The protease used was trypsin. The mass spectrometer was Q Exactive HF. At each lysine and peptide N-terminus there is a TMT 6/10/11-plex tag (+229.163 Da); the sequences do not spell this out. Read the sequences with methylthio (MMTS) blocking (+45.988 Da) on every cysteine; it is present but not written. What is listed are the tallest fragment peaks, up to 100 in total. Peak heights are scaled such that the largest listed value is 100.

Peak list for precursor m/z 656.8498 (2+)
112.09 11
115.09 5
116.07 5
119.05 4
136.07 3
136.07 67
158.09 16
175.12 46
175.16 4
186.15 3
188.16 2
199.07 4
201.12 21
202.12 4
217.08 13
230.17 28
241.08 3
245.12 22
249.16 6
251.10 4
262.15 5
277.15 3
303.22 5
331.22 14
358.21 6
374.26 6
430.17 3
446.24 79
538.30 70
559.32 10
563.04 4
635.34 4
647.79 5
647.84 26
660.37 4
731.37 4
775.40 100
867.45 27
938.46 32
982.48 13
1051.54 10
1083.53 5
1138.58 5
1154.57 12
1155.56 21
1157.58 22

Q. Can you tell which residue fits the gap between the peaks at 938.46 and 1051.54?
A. Peak-to-peak difference 113.08; matches leucine or isoleucine (L/I), residue mass 113.08.

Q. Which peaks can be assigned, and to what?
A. immonium R-NH3 at 112.09, immonium Y at 136.07, y1-NH3+ at 158.09, y1+ at 175.12, TD-H2O internal at 199.07, LS internal at 201.12, TD internal at 217.08, whole tag at 230.17, y2-NH3+ at 245.12, YL-CO internal at 249.16, y2+ at 262.15, YL internal at 277.15, a1+ at 303.22, b1+ at 331.22, y3-NH3+ at 358.21, b2+ at 446.24, y4+ at 538.30, b3+ at 559.32, precursor-H2O++ at 647.84, b4+ at 660.37, b5+ at 775.40, y7+ at 867.45, b6+ at 938.46, y8+ at 982.48, b7+ at 1051.54, b8+ at 1138.58

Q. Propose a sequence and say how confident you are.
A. TDLTDYLSR (prob. 0.99)